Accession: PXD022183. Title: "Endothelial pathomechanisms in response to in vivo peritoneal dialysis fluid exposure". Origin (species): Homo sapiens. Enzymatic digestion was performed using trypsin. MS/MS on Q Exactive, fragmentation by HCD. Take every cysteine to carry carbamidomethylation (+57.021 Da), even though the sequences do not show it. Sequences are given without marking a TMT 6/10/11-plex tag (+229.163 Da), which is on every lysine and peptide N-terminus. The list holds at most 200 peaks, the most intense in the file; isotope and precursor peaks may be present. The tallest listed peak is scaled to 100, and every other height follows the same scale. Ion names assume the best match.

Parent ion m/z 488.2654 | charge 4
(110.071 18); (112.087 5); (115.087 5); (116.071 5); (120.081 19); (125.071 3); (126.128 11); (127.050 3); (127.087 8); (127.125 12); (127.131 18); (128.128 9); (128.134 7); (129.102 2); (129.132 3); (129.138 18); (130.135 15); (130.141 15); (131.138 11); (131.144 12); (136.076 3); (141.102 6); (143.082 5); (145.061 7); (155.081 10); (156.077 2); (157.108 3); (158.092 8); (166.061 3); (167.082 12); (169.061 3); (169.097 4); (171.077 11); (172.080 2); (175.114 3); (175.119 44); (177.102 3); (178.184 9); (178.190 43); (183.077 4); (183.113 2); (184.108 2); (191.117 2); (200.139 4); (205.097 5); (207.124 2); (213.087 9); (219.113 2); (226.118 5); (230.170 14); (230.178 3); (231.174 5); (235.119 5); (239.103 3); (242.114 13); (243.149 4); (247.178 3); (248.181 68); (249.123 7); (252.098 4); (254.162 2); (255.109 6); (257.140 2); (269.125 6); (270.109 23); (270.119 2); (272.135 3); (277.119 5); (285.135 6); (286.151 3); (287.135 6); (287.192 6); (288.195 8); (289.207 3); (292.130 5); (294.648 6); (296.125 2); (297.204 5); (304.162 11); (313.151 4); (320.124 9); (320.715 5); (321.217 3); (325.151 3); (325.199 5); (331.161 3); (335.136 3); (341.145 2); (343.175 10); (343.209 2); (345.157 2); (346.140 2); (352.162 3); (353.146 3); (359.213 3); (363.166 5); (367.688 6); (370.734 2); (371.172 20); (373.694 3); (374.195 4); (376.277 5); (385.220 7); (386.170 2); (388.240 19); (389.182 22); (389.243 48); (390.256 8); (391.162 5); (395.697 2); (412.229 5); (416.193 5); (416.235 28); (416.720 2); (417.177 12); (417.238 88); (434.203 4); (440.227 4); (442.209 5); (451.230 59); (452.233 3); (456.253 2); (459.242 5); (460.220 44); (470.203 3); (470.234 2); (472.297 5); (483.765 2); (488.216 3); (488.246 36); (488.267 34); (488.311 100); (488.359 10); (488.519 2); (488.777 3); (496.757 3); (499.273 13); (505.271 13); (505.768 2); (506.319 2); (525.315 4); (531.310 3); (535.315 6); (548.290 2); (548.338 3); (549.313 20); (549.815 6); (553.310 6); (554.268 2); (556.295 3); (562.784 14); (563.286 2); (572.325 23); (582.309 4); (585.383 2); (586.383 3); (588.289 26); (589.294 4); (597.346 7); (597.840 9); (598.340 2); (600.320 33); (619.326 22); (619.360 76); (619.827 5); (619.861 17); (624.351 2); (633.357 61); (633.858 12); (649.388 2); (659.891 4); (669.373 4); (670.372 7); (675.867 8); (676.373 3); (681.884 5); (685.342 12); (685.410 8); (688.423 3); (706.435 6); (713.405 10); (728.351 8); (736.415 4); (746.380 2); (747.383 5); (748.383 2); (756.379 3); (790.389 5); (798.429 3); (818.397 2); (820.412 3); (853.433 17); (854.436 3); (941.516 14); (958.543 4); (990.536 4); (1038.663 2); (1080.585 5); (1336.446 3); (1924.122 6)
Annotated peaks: 175.119 y1 +R, 304.162 y2 +E, 451.230 y3 +F, 226.118 y3²⁺, 588.289 y4 +H, 294.648 y4²⁺, 685.342 y5 +P, 343.175 y5²⁺, 756.379 y6 +A, 853.433 y7 +P, 505.271 y8²⁺ +R, 562.784 y9²⁺ +D, 619.326 y10²⁺ +I, 675.867 y11²⁺ +L, 499.273 b3 +Q(-nh3)AS, 600.320 b4 +T, 713.405 b5 +L, 941.516 b7 +ID, 549.313 b8²⁺ +R, 597.840 b9²⁺ +P, 633.357 b10²⁺ +A, 681.884 b11²⁺ +P, 157.108 y1-H2O, 158.092 y1-NH3, 286.151 y2-H2O, 287.135 y2-NH3, 434.203 y3-NH3, 496.757 y8-NH3²⁺, 554.268 y9-NH3²⁺, 582.309 b4-H2O, 1080.585 b8-NH3, 624.351 b10-H2O²⁺, 572.325 a4, 685.410 a5, 483.765 precursor-H2O⁴⁺, 488.267 precursor⁴⁺, 325.199 internal RPA, 385.220 internal IDR, 440.227 internal DRPA, 110.071 immonium H, 112.087 immonium R-NH3, 120.081 immonium F, 230.170 intact tag, 126.128 reporter, 127.125 reporter, 127.131 reporter, 128.128 reporter, 128.134 reporter, 129.132 reporter, 129.138 reporter, 130.135 reporter, 130.141 reporter, 131.138 reporter, 131.144 reporter, 231.174 intact tag+i, 452.233 y3+i, 488.519 precursor⁴⁺+i, 505.768 y8²⁺+i, 549.815 b8²⁺+i, 563.286 y9²⁺+i, 589.294 y4+i, 598.340 b9²⁺+i, 619.827 y10²⁺+i, 633.858 b10²⁺+i, 676.373 y11²⁺+i, 854.436 y7+i
ID: Q(-nh3)ASTLIDRPAPHFER (confidence 0.70)